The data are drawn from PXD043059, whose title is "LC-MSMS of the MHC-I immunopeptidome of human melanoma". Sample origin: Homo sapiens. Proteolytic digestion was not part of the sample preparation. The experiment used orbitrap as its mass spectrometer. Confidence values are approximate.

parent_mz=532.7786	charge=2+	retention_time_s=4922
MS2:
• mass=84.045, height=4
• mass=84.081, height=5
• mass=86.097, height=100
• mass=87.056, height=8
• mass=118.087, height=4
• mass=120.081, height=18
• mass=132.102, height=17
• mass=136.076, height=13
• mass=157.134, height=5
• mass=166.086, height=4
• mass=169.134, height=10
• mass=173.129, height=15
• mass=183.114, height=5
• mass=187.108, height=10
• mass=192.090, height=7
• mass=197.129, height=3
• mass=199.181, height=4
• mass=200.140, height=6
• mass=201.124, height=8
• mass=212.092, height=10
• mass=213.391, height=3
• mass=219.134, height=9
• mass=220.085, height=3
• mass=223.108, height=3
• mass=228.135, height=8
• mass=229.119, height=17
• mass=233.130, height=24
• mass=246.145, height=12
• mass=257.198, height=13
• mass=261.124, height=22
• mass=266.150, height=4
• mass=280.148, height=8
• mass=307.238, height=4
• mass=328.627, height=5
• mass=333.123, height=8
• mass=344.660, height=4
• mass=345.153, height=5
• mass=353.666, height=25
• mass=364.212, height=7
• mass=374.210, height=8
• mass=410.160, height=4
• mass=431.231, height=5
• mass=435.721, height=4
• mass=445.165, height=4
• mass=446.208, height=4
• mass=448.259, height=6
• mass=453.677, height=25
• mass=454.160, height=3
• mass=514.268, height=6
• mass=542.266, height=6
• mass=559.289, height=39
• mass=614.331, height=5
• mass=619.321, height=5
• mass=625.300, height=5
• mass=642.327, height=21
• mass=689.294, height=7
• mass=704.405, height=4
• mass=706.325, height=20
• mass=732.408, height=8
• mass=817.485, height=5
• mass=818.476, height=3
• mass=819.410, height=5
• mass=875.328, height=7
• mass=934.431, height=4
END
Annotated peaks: 132.102: y1, 246.145: y2, 261.124: b2, 374.210: b3, 431.231: b4, 559.289: b5, 706.325: b6, 819.410: b7, 228.135: y2-H2O, 229.119: y2-NH3, 542.266: b5-NH3, 642.327: b6-CH4SO, 689.294: b6-NH3, 233.130: a2, 333.123: int. GQM[Oxidation], 446.208: int. LGQM[Oxidation], 84.045: imm Q-NH3, 86.097: imm L/I, 87.056: imm N, 136.076: imm Y
Candidate sequences:
1) PYLGQM[Oxidation]INL, probability 0.99
Mods: oxidation on M6 | Calculated monoisotopic mass: 1063.5372 Da | Error: +5.1 ppm | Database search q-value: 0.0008 | Organism: Homo sapiens | Measured neutral mass: 1063.543 Da | Residues whose order the peaks leave open: P1-Y2